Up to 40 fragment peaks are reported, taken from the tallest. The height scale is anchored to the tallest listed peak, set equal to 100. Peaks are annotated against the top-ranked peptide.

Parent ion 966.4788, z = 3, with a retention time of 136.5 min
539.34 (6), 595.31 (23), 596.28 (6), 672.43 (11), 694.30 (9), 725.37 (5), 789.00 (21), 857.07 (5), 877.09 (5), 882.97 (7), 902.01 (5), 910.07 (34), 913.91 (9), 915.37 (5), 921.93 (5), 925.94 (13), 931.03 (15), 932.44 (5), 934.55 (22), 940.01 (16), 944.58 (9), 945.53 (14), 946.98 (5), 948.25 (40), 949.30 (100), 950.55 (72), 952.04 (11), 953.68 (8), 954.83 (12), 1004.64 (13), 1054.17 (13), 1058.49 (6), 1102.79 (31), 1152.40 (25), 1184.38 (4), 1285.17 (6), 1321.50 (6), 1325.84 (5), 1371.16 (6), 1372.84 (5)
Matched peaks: no assignments
Peptide: unidentified
Precursor neutral mass: 2896.415 Da

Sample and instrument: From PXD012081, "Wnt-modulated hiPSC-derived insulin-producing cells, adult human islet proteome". Sample organism: Homo sapiens. Conditions of this sample: run type: fraction series; material: hiPSC-derived pancreatic endocrine cells and adult pancreatic islets (mixed in TMT pool); extract: basic pH reversed-phase peptide fraction. Digestion protease: trypsin. Note that the data were acquired on Orbitrap Fusion with CID fragmentation. Fragment m/z values are accurate only to about 0.5.